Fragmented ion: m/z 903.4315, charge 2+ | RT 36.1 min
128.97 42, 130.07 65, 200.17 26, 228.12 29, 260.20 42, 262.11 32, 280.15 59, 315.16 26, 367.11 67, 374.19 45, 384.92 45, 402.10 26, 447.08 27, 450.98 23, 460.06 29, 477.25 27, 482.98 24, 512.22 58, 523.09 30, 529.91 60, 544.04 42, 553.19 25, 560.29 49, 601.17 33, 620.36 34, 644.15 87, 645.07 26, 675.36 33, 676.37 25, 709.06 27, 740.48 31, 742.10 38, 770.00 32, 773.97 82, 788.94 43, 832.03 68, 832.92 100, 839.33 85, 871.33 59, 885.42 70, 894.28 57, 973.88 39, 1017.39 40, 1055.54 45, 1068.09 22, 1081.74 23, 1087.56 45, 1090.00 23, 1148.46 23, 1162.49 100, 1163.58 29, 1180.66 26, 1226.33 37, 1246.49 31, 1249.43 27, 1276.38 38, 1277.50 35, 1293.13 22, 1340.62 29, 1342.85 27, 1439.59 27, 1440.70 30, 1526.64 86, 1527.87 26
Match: AAHSYNPKDFDWNLK
Confidence in the match: near certain, 99%
Competing matches: none found
Mass error: -2.7 ppm
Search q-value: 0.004
Stretches of unproven order: A1-H3, P7-F10, L14-K15
Peak identities: 128.97: y1-H2O+ | 260.20: y2+ | 262.11: b3-H2O+ | 280.15: b3+ | 367.11: b4+ | 374.19: y3+ | 512.22: b5-H2O+ | 560.29: y4+ | 644.15: b6+ | 645.07: b6+ isotope | 675.36: y5+ | 773.97: b13++ | 894.28: precursor-H2O++ | 1162.49: y9+ | 1163.58: y9+ isotope | 1246.49: b11+ | 1276.38: y10+ | 1277.50: y10+ isotope | 1439.59: y11+ | 1440.70: y11+ isotope | 1526.64: y12+

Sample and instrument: Species sampled: Xenopus laevis. The sample was digested using trypsin. Setup: Orbitrap Fusion, HCD. The fragment scans are low resolution (about ±0.5 m/z).